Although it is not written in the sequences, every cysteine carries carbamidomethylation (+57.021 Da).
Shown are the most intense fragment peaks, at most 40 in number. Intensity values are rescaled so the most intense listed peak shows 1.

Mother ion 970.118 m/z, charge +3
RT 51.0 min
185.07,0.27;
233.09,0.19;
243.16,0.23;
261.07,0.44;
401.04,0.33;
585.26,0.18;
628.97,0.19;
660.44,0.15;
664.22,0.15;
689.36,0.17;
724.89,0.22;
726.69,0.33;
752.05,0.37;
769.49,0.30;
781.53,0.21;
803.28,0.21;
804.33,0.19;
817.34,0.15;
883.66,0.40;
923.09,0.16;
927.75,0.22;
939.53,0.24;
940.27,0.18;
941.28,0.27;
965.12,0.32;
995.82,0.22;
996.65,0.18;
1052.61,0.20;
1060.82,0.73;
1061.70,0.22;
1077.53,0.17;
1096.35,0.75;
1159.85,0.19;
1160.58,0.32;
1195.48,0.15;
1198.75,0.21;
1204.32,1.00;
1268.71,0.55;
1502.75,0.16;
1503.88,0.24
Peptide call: EMLESQAEICSKPSASFDETHEALAK
ID confidence: highly likely
Modifications: only the fixed ones | Bonds covered: 8 of 25 | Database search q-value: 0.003 | Neutral mass: 2907.332 Da | Residues whose order the peaks leave open: E1-M2, L3-S5, E8-K12, S14-S16, F17-E19, T20-K26
Peak annotations: [(1096.35, "y20^2"), (1060.82, "y19^2"), (261.07, "b2"), (883.66, "y24^3"), (752.05, "y14^2"), (1160.58, "y10"), (769.49, "y7"), (1503.88, "b13"), (939.53, "y17^2 or b17-H2O^2"), (243.16, "b2-H2O"), (1159.85, "y21^2"), (233.09, "a2"), (1502.75, "y14")]

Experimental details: Sample organism: Methylorubrum extorquens PA1. The sample: strain: PA1; material: bacterial cells. Digest: trypsin. Peptides were fragmented with HCD and the spectra were recorded on Orbitrap Fusion. The fragment scans are low resolution (about ±0.5 m/z).